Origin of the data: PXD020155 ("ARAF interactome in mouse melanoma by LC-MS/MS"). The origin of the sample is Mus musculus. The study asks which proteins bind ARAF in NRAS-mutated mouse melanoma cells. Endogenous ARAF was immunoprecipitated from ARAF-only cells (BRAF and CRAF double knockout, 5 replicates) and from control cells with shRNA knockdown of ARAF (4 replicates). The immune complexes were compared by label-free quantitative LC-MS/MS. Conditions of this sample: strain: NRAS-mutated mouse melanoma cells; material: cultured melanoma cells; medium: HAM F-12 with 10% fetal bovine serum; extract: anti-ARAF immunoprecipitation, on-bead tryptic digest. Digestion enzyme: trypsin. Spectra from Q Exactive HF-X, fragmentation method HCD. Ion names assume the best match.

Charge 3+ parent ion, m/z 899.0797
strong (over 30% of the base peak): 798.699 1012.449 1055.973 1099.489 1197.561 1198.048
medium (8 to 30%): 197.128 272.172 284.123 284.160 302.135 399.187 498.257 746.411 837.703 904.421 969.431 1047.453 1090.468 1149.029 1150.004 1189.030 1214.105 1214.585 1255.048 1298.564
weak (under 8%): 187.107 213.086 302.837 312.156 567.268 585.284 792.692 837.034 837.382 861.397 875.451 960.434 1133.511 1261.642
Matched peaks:
- y7, 746.411
- y8 +E, 875.451
- y10++ +EE, 567.268
- y11 +K, 1261.642
- y16++, 904.421
- y18++ +SE, 1012.449
- y19++ +S, 1055.973
- y20++ +S, 1099.489
- y21++ +V, 1149.029
- y22++ +P, 1197.561
- y22+++, 798.699
- y23++ +D, 1255.048
- y24++ +S, 1298.564
- b2 +VS, 187.107
- b3 +D, 302.135
- b4 +P, 399.187
- b5 +V, 498.257
- b6 +S, 585.284
- y17-NH3++, 960.434
- y19-NH3++, 1047.453
- y20-H2O++, 1090.468
- y22-NH3++, 1189.030
- b3-H2O, 284.123
- internal PV, 197.128
- internal DP, 213.086
- internal PVS, 284.160
- internal DPV, 312.156
Likeliest peptide: VSDPVSSSESSDQEKEEEAATERAK (confident, 99%)
Mods: none
Elemental formula: C107H175N31O50
Calculated monoisotopic mass: 2694.2104 Da
Precursor mass error: +2.5 ppm
Share of listed intensity explained: 75%
Protein match: Treacle protein (Tcof1, O08784)
Species: Mus musculus
Precursor neutral mass: 2694.217 Da
Stretches of unproven order: S8-E9, S10-E14, A19-K25